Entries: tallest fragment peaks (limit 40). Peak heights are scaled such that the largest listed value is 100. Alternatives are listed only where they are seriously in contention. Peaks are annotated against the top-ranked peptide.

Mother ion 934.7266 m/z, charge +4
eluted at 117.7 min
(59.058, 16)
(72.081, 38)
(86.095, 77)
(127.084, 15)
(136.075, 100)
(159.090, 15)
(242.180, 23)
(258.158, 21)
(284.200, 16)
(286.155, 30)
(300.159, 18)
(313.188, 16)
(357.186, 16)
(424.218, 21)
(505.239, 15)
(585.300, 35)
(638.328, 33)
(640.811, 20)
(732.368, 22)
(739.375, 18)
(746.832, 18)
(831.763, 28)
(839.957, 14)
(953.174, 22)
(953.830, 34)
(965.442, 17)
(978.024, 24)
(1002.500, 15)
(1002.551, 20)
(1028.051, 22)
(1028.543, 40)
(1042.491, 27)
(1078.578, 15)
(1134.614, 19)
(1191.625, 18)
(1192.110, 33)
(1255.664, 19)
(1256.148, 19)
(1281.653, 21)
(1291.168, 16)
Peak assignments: y6 at 638.328 | y7 +T at 739.375 | y12 at 1281.653 | y19^2 at 1028.051 | y21^2 +NV at 1134.614 | y22^2 +N at 1191.625 | y23^2 +Q at 1255.664 | y24^2 +A at 1291.168 | y26^3 +YL at 953.174 | b2 +VW at 286.155 | b3 +A at 357.186 | b5 +EV at 585.300 | b6 +F at 732.368 | b8 +FY at 1042.491 | a2 at 258.158 | int(LAQ) at 313.188 | V immonium at 72.081 | L/I immonium at 86.095 | Y immonium at 136.075 | W immonium at 159.090
Call: VWAEVFFYLAQNNVTFEGILLKPSMVTPGAEHK
ID confidence: probable
Error: -10.6 ppm | Explained intensity: 58% | From protein: Fructose-bisphosphate aldolase (L484_025843, W9R2N5) | Protein positions: 238-270 | Order taken from the database: V1-W2, E4-V5, N13-V14, T15-L21, K22-V26, P28-K33

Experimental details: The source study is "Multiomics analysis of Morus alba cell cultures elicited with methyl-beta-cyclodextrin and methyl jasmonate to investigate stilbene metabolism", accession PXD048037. Species sampled: Morus alba. Proteolysis: trypsin. MS2 spectra: CID, acquired on 6550 iFunnel Q-TOF LC/MS.